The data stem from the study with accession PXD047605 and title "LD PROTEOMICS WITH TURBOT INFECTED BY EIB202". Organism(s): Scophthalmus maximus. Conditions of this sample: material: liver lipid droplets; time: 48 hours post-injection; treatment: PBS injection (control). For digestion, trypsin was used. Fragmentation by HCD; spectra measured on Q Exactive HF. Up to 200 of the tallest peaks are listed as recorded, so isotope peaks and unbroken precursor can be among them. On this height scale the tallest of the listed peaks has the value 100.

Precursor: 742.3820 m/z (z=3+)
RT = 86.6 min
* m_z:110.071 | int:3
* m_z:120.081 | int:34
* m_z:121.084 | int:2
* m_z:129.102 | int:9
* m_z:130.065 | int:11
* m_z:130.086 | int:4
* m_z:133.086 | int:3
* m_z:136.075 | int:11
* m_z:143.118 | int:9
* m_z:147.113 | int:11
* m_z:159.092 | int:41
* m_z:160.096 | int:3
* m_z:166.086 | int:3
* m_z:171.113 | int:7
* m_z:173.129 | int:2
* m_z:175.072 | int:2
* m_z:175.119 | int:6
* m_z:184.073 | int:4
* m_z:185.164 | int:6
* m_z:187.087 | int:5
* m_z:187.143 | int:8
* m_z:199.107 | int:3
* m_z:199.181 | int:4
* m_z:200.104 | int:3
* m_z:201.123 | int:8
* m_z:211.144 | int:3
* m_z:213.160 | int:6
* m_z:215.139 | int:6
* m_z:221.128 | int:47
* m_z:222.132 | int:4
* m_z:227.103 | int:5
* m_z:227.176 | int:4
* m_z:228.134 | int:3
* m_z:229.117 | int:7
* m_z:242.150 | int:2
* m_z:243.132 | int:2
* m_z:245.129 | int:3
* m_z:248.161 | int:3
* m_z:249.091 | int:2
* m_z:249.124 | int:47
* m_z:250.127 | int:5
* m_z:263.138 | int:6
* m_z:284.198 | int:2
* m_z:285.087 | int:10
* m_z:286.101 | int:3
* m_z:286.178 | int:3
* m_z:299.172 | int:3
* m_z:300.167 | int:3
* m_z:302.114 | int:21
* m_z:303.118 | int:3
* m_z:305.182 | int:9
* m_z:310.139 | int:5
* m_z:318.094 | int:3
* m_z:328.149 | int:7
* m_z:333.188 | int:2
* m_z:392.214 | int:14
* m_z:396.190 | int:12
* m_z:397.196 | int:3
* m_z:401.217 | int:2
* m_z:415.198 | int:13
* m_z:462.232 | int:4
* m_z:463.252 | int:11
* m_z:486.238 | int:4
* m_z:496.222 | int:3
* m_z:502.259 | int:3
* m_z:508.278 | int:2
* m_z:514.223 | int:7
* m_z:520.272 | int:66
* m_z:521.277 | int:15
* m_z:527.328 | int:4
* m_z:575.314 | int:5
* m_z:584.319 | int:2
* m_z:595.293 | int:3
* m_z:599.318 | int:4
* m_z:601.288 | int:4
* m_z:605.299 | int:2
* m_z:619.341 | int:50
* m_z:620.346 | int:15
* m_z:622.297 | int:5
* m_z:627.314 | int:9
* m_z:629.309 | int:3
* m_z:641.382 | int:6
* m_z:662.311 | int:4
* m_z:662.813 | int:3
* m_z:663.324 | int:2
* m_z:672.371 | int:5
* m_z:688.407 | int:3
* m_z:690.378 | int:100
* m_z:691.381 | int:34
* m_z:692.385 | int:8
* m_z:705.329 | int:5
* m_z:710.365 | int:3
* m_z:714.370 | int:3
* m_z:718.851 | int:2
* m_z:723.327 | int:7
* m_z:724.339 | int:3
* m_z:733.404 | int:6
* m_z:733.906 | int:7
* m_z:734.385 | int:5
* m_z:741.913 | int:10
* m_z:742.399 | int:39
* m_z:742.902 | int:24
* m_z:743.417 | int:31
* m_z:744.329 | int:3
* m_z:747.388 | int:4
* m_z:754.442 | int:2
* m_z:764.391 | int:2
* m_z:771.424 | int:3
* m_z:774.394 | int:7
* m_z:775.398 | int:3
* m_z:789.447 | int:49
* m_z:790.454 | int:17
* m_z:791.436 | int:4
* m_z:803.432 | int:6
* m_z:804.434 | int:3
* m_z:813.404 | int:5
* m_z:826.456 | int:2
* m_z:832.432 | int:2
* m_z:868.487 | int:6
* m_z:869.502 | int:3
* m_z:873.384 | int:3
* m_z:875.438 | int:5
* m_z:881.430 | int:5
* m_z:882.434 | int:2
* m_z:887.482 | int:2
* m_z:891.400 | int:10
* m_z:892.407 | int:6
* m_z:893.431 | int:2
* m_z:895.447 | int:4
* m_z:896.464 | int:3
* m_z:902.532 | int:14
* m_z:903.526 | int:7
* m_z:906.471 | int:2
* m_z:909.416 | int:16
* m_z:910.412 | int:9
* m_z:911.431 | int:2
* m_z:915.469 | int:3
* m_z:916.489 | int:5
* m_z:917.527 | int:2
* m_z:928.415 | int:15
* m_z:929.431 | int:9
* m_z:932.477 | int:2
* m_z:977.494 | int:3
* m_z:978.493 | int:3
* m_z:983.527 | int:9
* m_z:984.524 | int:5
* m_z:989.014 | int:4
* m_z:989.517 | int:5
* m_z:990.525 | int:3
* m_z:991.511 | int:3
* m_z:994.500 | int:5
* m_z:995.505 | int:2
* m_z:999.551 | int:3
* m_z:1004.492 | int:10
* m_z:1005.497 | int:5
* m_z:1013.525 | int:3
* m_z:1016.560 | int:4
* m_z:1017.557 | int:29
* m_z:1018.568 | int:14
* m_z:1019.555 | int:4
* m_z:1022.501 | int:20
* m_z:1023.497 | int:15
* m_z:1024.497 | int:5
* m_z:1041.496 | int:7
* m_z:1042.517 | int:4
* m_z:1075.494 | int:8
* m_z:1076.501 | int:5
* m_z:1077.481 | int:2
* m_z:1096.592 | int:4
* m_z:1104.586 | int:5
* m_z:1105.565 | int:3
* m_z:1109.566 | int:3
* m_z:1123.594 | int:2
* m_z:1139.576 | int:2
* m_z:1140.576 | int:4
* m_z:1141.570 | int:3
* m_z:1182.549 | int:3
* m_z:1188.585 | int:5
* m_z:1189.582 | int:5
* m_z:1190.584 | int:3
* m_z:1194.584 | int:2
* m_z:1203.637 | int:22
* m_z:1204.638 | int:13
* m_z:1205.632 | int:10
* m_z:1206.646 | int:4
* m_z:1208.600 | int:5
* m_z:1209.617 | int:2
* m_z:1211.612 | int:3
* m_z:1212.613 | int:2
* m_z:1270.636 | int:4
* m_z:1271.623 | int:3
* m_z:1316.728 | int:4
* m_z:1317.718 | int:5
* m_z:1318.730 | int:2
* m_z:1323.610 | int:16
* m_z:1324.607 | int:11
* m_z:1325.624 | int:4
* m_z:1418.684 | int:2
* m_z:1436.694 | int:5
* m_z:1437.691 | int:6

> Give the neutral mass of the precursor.
Using (m/z − 1.00728) × 3, the mass is 2224.124 Da.

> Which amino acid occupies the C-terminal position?
That is lysine (K).

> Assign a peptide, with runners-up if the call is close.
{"TFFPETWIWDLVAVGASGTK": "99%"}

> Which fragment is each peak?
immonium F (120.081) | immonium F iso1 (121.084) | y1-18 (129.102) | y1-17 (130.086) | internal-VA-28 (143.118) | y1 (147.113) | immonium W (159.092) | immonium W iso1 (160.096) | internal-VA (171.113) | internal-LV-28 (185.164) | internal-PE-28 (199.107) | internal-DL-28 (201.123) | internal-LV (213.160) | a2 (221.128) | a2 iso1 (222.132) | internal-PE (227.103) | internal-AVG (228.134) | internal-DL (229.117) | internal-FP (245.129) | y2 (248.161) | b2 (249.124) | b2 iso1 (250.127) | internal-LVA (284.198) | internal-AVGA (299.172) | internal-WD (302.114) | internal-WD iso1 (303.118) | y3 (305.182) | internal-PET-18 (310.139) | internal-PET (328.149) | y4 (392.214) | b3 (396.190) | b3 iso1 (397.196) | internal-TWI (401.217) | internal-IWD (415.198) | y5 (463.252) | y6-18 (502.259) | y6 (520.272) | y6 iso1 (521.277) | y7 (619.341) | y7 iso1 (620.346) | internal-PETWI (627.314) | y8-18 (672.371) | y8 (690.378) | y8 iso1 (691.381) | y8 iso2 (692.385) | b6-18 (705.329) | y9 (789.447) | y9 iso1 (790.454) | b7-18 (891.400) | b7-18 iso1 (892.407) | y10 (902.532) | y17-18(2+) (906.471) | b7 (909.416) | b7 iso1 (910.412) | y17(2+) (915.469) | y18(2+) (989.014) | y18(2+) iso1 (989.517) | a8 (994.500) | a8 iso1 (995.505) | y11-18 (999.551) | b8-18 (1004.492) | b8-18 iso1 (1005.497) | y11 (1017.557) | y11 iso1 (1018.568) | b8 (1022.501) | b8 iso1 (1023.497) | b8 iso2 (1024.497) | y12 (1203.637) | y12 iso1 (1204.638) | y12 iso2 (1205.632) | y12 iso3 (1206.646) | y13 (1316.728) | b10 (1323.610) | b10 iso1 (1324.607) | b11-18 (1418.684) | b11 (1436.694) | b11 iso1 (1437.691)
Probably mixed in: SDDITEDELVTLMQQFVDK (3+, m/z 742.69): b3 (318.094) | y4 (508.278) | y6 (764.391) | y9 (1109.566)